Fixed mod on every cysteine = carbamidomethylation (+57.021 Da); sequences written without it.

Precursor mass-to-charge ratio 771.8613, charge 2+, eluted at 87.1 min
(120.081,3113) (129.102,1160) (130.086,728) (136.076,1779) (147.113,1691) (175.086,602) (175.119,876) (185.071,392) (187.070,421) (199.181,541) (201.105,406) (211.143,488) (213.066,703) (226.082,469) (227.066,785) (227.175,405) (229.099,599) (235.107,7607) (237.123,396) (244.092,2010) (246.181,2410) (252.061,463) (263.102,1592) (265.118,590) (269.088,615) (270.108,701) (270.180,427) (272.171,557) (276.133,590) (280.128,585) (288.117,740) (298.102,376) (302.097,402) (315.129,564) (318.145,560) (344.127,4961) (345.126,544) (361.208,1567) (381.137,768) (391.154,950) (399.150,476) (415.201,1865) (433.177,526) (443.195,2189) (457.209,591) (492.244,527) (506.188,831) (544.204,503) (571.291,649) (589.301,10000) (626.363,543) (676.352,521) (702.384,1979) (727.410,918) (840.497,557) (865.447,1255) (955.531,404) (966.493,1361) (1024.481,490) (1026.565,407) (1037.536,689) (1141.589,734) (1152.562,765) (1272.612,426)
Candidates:
* DFQDATYLPMDVK | 99%
Modifications: none | Elemental formula: C69H103N15O23S | Calculated monoisotopic mass: 1541.7072 Da | Precursor error: +0.6 ppm | Matched intensity: 74% | Cleavages seen: 11 of 12 | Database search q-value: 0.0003 | Measured neutral mass: 1541.708 Da
Assignments:
y1	147.11
y2	246.18
y3	361.21
y4	492.24
y5	589.30
y6	702.38
y7	865.45
y8	966.49
y9	1037.54
y10	1152.56
b2	263.10
b4	506.19
y1-H2O	129.10
y1-NH3	130.09
y5-H2O	571.29
a2	235.11
internal DA	187.07
internal PM-CO	201.11
internal LP	211.14
internal PM	229.10
internal TY-CO	237.12
internal QD	244.09
internal TY	265.12
internal DAT-H2O	270.11
internal FQ	276.13
internal DAT	288.12
internal QDA	315.13
internal PMD	344.13
internal PMDV	443.20
internal LPMD	457.21
immonium F	120.08
immonium Y	136.08

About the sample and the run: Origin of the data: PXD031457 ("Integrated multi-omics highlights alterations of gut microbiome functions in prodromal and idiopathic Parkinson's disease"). Recorded for this sample: organism: human gut metagenome; material: feces. Enzymatic digestion was performed using trypsin. Measured on Q Exactive HF.